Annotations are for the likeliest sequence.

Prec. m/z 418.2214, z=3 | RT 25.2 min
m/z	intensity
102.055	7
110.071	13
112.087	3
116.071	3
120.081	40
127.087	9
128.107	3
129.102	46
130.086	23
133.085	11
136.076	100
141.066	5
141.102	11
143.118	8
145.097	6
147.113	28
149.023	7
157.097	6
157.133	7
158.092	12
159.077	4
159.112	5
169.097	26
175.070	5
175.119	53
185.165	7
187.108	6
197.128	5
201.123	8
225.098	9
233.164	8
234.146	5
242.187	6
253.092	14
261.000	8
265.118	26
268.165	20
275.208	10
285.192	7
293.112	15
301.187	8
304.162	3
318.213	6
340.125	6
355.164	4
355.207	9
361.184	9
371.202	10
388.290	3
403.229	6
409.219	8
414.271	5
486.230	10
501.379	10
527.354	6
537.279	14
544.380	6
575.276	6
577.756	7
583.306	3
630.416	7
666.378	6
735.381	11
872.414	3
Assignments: 147.113 (y1 +K) | 234.146 (y2 +S) | 371.202 (y3 +H) | 486.230 (y4 +D) | 872.414 (y8) | 169.097 (b2 +PA) | 268.165 (b3 +V) | 583.306 (b6 +ISD) | 129.102 (y1-H2O) | 130.086 (y1-NH3) | 141.102 (a2) | 340.125 (int(DHS)) | 110.071 (H immonium)
Best hit: PAVISDAIDHSK [99%]
Modifications: none; Molecular formula: C54H89N15O19; Calculated mass: 1251.6459 Da; Precursor error: -2.8 ppm; Intensity explained: 27%; Protein match: Uncharacterized protein (PTTT1_LOCUS23341, A0A8J9SM49); Residues: 270-281; Organism: Phaeodactylum tricornutum; Residues whose order the peaks leave open: P1-A2, S5-D6, A7-I8

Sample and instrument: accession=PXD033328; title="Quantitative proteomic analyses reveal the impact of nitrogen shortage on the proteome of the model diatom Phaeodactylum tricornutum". The biological material was derived from Phaeodactylum tricornutum. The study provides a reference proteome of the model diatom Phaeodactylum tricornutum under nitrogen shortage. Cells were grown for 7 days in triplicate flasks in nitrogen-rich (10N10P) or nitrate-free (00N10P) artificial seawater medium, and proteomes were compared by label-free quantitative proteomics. Sample details: strain: Pt1 CCMP2561; material: cells; time: 7 days. enzyme=trypsin. Note that the data were acquired on Q Exactive HF with HCD fragmentation.